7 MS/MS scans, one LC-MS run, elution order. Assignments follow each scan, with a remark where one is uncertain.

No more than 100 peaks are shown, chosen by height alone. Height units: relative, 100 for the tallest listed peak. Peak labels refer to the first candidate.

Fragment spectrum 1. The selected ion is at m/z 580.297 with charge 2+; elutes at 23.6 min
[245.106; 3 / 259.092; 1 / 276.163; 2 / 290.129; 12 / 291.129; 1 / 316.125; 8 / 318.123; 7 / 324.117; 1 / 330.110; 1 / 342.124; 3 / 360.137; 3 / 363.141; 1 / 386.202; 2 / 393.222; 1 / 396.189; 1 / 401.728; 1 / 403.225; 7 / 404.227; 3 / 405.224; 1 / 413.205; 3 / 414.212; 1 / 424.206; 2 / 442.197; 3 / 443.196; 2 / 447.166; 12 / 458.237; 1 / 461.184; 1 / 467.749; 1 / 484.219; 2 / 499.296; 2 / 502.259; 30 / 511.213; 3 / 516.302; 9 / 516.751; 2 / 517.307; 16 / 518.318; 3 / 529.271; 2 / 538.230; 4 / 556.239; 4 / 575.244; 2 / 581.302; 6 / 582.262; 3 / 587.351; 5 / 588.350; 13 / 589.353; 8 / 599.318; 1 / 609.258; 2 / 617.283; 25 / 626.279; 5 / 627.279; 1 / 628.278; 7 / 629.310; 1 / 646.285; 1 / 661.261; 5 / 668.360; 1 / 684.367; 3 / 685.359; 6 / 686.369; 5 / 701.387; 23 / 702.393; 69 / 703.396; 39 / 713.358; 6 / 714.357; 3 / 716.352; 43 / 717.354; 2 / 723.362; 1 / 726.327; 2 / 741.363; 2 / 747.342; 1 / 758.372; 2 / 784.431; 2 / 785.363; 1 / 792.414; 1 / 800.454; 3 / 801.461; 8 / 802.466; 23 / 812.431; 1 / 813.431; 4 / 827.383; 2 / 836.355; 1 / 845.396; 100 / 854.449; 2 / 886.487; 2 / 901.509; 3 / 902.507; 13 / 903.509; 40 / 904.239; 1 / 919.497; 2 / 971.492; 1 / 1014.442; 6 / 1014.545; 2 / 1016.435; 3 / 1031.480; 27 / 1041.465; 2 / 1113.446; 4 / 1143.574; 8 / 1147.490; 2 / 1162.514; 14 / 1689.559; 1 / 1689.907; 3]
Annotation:
403.225 y3+
516.302 y4+
587.351 y5+
701.387 y6+
800.454 y7+
901.509 y8+
259.092 b2+
360.137 b3+
386.202 y3-NH3+
684.367 y6-NH3+
342.124 b3-H2O+
626.279 b6-H2O+
404.227 y3+ M+1
627.279 b6-H2O+ M+1
Hits:
#1 EETVNALIDR	probable
Mods: none
Elemental formula: C48H82N14O19
Monoisotopic mass: 1158.5881 Da
Bonds covered: 6 of 9
Observed mass: 1158.579 Da

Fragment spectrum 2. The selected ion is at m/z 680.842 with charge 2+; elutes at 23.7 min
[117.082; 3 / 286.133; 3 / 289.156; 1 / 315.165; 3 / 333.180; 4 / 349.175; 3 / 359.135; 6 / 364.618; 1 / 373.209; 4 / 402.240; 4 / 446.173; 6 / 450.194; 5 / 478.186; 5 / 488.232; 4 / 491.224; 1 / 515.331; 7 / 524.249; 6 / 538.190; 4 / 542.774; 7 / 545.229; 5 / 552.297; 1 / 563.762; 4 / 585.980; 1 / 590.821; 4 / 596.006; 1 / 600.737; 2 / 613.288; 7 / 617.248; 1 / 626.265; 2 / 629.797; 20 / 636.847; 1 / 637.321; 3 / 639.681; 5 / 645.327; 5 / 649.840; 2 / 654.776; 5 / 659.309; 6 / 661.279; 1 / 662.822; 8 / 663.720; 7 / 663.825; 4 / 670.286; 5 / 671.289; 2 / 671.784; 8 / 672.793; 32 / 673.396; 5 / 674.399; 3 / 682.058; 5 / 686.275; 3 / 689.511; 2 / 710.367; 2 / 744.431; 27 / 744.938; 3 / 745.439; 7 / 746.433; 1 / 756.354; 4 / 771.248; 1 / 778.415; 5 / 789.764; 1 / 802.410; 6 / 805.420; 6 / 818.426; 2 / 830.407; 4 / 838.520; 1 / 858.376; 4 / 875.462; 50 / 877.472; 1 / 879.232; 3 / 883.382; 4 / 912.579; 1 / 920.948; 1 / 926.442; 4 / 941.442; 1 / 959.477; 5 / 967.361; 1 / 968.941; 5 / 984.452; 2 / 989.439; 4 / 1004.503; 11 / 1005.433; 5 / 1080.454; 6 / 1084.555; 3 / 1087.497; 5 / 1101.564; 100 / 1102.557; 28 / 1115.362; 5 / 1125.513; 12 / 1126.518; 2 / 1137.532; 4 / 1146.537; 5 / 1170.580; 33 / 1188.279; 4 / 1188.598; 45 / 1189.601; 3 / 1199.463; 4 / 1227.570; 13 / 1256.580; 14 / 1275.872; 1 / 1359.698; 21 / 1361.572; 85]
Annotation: none made
Hits: unassigned
Observed mass: 1359.669 Da

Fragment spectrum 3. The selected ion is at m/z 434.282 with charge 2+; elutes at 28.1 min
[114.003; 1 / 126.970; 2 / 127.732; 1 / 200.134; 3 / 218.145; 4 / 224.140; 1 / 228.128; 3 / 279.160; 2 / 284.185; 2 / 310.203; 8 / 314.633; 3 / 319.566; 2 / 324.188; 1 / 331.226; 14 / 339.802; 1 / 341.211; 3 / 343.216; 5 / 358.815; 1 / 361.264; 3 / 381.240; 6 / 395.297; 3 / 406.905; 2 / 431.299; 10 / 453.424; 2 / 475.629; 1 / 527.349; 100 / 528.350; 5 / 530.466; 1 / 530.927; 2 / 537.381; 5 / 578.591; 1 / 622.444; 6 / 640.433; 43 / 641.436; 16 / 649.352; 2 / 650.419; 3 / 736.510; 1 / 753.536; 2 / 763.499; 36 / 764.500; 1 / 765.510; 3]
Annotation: none made
Hits: unidentified
Observed mass: 866.549 Da

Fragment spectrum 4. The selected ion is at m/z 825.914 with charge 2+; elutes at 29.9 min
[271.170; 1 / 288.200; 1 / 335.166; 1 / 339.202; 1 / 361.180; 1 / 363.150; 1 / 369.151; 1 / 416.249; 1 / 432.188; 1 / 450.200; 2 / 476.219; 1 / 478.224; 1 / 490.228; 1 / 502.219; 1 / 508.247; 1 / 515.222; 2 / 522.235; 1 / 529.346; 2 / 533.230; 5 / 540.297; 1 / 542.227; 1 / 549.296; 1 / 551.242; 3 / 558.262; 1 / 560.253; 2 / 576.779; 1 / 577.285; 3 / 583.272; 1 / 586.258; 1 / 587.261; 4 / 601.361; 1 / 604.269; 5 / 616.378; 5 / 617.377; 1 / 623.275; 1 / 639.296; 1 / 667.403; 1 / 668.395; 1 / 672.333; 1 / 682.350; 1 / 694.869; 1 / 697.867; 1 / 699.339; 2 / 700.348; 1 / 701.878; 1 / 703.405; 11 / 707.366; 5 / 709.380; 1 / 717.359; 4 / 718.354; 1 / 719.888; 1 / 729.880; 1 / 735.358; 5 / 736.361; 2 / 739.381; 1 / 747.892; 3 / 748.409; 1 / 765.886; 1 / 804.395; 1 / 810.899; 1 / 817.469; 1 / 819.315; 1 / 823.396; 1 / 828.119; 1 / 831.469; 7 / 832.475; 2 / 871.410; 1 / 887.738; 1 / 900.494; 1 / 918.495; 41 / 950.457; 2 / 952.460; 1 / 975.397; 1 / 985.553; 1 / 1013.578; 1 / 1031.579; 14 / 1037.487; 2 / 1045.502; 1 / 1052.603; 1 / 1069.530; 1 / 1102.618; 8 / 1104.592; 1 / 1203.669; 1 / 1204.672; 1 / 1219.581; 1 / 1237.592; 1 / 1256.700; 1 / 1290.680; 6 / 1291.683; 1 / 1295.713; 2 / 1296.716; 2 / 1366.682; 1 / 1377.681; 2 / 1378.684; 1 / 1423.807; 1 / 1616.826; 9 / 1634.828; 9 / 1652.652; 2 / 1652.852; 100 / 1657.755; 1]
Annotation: none made
Hits: none found
Observed mass: 1649.813 Da

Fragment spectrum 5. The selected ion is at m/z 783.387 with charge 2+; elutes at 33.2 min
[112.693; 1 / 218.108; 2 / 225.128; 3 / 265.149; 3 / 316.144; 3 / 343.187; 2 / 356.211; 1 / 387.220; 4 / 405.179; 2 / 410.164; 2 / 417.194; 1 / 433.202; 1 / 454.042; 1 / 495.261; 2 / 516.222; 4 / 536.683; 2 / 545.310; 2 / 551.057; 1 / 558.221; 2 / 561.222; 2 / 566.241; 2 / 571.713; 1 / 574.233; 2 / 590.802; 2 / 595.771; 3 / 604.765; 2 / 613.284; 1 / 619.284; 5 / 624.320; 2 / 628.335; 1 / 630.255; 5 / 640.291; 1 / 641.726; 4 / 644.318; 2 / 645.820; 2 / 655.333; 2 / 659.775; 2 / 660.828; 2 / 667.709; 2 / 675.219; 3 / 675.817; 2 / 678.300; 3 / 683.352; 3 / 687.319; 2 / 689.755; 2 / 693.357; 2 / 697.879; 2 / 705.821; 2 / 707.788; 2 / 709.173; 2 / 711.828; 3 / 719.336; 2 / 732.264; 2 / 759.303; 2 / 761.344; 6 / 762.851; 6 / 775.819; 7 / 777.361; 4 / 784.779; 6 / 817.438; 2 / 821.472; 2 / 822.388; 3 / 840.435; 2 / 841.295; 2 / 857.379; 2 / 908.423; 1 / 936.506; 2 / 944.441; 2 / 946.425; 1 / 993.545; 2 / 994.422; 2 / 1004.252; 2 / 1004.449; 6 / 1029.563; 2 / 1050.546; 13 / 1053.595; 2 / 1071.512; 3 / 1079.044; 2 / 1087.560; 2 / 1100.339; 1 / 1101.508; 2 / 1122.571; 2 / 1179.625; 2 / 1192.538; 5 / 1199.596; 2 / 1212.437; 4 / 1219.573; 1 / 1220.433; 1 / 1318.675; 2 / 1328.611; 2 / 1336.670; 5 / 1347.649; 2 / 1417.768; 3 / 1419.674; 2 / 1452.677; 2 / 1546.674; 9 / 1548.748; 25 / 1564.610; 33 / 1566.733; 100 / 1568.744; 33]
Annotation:
821.472 y7+
936.506 y8+
993.545 y9+
1050.546 y10+
1452.677 y14+
316.144 b3+
516.222 b5+
1419.674 b14+
1347.649 y13-H2O+
Hits:
#1 LSDAEGGDLSFDLVK	possible
Observed mass: 1564.759 Da

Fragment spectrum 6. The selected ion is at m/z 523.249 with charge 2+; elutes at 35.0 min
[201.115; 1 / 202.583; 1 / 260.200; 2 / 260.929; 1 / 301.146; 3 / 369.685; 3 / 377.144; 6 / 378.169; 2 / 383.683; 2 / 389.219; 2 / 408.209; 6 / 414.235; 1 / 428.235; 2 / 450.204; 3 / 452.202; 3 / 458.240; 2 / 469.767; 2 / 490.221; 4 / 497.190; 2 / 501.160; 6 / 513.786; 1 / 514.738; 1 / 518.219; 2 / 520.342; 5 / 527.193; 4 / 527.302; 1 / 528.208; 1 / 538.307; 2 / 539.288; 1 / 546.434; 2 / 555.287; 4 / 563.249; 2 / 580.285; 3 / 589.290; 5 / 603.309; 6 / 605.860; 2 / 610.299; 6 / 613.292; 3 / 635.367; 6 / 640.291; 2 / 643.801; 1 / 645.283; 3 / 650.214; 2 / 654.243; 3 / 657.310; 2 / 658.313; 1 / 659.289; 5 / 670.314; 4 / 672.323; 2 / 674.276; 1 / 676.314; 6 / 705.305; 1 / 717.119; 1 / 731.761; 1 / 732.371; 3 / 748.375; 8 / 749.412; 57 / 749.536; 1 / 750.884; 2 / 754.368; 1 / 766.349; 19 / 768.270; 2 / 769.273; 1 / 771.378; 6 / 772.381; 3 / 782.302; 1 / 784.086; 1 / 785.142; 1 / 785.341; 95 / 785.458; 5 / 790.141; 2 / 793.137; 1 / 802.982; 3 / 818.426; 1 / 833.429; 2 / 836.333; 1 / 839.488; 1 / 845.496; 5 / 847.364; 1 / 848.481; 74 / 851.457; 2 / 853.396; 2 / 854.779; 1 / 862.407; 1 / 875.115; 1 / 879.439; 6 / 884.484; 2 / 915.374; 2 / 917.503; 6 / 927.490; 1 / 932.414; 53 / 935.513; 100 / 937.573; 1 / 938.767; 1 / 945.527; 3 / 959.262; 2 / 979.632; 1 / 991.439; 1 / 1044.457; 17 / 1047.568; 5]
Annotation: none made
Hits: no peptide assigned
Observed mass: 1044.483 Da

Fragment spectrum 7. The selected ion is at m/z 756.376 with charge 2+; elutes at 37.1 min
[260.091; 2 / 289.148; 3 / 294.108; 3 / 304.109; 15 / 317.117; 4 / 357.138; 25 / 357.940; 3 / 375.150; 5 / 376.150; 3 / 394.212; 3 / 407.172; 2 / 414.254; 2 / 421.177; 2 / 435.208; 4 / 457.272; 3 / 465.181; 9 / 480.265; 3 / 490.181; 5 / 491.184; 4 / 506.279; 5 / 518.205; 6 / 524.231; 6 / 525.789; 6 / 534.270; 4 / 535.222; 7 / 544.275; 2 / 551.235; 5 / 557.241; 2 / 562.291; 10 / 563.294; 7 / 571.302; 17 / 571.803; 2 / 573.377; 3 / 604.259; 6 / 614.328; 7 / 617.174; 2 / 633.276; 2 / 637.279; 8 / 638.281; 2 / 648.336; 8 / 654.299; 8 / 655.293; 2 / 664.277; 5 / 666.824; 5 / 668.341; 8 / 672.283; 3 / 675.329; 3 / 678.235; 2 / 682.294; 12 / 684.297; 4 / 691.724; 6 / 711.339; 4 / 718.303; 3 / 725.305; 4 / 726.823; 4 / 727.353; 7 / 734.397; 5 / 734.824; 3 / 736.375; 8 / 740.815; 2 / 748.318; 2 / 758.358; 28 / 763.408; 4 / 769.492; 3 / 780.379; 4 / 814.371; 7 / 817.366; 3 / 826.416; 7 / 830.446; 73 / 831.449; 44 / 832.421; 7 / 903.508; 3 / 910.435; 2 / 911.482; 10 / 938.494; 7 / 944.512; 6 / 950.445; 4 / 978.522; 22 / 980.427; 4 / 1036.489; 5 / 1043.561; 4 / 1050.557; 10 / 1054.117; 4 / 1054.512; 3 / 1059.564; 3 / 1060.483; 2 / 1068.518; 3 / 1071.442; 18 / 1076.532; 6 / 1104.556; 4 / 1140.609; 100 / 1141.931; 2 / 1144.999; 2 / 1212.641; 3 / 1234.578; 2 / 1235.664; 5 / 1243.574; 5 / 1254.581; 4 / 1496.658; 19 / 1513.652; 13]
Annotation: none made
Hits: unassigned
Observed mass: 1510.737 Da

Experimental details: Taxonomy: Periconia digitata. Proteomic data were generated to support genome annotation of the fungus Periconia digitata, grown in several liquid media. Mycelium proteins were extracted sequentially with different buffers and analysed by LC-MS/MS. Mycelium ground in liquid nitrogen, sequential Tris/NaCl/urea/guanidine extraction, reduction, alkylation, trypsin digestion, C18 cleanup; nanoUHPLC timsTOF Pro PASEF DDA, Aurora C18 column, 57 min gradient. Experimental condition: strain: Y3 (CNCM I-4278); material: mycelium. The digestion used trypsin. Mass spectrometer: timsTOF Pro.